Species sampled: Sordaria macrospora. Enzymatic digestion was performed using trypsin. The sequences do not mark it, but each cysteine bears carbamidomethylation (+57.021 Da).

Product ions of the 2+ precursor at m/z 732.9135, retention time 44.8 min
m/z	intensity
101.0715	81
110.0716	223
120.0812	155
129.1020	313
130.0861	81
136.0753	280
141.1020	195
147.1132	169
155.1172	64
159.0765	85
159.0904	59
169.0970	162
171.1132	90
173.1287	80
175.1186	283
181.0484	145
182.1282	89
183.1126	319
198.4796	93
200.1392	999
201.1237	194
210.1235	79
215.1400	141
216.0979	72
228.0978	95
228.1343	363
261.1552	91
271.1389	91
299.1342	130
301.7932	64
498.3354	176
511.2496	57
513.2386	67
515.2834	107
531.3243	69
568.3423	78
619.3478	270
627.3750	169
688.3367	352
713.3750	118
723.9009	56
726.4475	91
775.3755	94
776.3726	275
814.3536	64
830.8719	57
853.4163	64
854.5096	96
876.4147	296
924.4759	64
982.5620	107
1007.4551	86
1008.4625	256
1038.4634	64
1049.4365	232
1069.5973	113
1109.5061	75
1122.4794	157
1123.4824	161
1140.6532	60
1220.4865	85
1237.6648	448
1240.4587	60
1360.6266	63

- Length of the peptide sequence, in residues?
  13 amino acid residues.

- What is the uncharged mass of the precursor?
  1463.812 Da; that is (m/z − 1.00728) times 2.

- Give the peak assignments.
  175.1186 → y1 +R
498.3354 → y4 +PLL
627.3750 → y5 +E
726.4475 → y6 +V
854.5096 → y7 +Q
982.5620 → y8 +Q
1069.5973 → y9 +S
619.3478 → y11 2+ +PA
228.1343 → b2 +QV
210.1235 → b2-H2O
101.0715 → a1
200.1392 → a2
723.9009 → precursor-H2O 2+

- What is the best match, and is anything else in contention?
    QVPASQQVEPLLR [near certain]

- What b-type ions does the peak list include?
  b2.

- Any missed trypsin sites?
  Count: 0.

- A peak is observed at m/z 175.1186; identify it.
  You are looking at y1 at m/z 175.1186, which corresponds to the last residue (R), charge 1+.

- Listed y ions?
  y1, y4, y5, y6, y7, y8, y9 and y11.